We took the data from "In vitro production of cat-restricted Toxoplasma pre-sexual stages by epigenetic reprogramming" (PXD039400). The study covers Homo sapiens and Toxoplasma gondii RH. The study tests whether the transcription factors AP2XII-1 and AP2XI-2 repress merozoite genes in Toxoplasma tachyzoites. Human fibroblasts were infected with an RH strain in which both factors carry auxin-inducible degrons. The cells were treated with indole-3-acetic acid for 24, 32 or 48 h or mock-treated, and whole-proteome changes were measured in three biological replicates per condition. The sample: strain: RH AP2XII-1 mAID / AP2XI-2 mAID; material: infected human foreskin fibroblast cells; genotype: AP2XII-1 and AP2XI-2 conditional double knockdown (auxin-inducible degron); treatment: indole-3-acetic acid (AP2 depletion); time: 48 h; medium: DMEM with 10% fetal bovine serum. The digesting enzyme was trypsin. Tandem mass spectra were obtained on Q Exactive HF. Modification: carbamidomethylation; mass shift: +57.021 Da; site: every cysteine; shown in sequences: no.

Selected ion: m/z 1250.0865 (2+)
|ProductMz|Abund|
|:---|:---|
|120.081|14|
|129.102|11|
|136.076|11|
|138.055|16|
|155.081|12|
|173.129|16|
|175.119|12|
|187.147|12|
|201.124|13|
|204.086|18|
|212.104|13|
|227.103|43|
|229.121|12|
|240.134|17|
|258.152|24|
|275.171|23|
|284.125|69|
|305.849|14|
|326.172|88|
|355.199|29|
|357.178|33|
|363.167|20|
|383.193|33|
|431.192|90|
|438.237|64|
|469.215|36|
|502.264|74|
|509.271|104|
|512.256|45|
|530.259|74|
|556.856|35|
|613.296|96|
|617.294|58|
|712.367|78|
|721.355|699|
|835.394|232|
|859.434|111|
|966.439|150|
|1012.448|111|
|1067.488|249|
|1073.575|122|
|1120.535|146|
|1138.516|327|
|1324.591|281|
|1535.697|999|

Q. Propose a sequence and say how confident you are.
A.
- SIFGPEVFSPNWATMNPDAYQK (confident)

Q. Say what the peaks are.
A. 120.081 = immonium F, 129.102 = y1-H2O, 136.076 = immonium Y, 155.081 = internal GP, 173.129 = a2, 201.124 = b2, 212.104 = internal PN, 227.103 = internal PE, 275.171 = y2, 284.125 = internal GPE, 326.172 = internal PEV, 363.167 = internal AYQ, 383.193 = internal GPEV, 431.192 = internal FGPE, 438.237 = y3, 502.264 = b5, 509.271 = y4, 613.296 = b6-H2O, 712.367 = b7-H2O, 721.355 = y6, 835.394 = y7, 859.434 = b8-H2O, 966.439 = y8, 1067.488 = y9, 1138.516 = y10, 1324.591 = y11, 1535.697 = y13

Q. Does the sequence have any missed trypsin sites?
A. None were missed.

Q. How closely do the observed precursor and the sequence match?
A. +0.3 ppm, based on a calculated m/z of 1250.0861.

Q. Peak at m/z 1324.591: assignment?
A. It is y11 at m/z 1324.591: the last 11 residues (WATMNPDAYQK), charge 1+.